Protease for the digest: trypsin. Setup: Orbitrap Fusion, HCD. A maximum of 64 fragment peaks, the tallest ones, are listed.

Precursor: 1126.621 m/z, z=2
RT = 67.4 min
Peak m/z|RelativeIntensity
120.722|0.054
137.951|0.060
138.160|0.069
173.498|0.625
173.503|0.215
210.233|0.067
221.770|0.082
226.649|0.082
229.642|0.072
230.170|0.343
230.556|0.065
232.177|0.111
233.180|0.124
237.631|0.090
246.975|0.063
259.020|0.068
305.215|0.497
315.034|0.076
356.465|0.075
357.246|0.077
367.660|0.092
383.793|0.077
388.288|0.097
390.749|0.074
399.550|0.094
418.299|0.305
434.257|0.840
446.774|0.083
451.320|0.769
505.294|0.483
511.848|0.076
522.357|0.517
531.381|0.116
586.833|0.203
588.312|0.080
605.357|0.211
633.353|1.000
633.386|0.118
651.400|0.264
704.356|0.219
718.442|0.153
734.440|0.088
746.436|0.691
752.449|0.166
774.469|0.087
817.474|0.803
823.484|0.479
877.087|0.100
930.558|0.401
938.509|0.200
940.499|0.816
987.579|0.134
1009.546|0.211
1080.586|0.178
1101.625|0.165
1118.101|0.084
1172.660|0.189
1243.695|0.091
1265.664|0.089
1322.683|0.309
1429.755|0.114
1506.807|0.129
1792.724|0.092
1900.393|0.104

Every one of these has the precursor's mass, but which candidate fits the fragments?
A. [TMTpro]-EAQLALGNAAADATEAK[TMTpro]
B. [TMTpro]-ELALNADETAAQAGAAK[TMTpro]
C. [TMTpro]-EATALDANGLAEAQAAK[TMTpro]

Best fit: A

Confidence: firm
Interpreted peaks:
- 633.353: b3
- 434.257: b1
- 817.474: b5
- 451.320: y1
- 746.436: b4
- 522.357: y2
- 305.215: intact tag
- 505.294: b2
- 823.484: y5
- 930.558: b6
- 1322.683: y11
- 651.400: y3
- 605.357: a3
- 1009.546: y7
- 938.509: y6
- 1172.660: b9
- 1080.586: y8
- 752.449: y4
- 1101.625: b8
- 718.442: a4
- 987.579: b7
- 1506.807: y13
- 633.386: y3-H2O
- 1429.755: b12
- 1243.695: b10
- 1265.664: y10
- 734.440: y4-H2O
- 1118.101: p-NH3 2+